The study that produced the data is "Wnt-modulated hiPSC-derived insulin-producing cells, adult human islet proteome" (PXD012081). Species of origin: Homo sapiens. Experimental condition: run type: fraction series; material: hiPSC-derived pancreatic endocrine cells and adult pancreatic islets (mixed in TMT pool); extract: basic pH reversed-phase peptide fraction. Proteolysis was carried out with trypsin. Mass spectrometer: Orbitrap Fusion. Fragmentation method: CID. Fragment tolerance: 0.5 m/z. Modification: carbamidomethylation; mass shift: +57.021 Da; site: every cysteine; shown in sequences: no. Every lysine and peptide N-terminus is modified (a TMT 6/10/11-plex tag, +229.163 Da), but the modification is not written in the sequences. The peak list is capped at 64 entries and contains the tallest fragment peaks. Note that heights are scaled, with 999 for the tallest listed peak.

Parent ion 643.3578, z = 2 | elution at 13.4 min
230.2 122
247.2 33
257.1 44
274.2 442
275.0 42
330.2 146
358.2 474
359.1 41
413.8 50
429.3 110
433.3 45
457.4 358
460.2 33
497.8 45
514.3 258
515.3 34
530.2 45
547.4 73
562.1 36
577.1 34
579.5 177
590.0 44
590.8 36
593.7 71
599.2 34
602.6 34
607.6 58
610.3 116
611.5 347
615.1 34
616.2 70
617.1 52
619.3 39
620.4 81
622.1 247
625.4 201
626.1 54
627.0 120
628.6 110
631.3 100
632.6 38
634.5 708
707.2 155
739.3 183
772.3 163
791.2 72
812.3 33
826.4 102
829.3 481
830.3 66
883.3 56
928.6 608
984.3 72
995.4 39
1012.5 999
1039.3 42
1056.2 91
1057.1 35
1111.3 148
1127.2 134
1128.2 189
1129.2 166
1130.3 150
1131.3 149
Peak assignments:
y2 274.2
y4 460.2
y5 547.4
y7 772.3
y8 829.3
y9 928.6
b1 358.2
b2 457.4
b3 514.3
b4 611.5
b5 739.3
b6 826.4
b7 883.3
b8 1012.5
b9 1111.3
y2-NH3 257.1
y5-NH3 530.2
y8-NH3 812.3
b8-NH3 995.4
a1 330.2
a2 429.3
precursor-H2O^2+ 634.5
b1 iso1 359.1
b3 iso1 515.3
y8 iso1 830.3
Matches:
  QVGPQSGEVR [0.99]
Formula: C51[13C]4H93N16[15N]O18
Matched intensity: 64%
Measured neutral mass: 1284.701 Da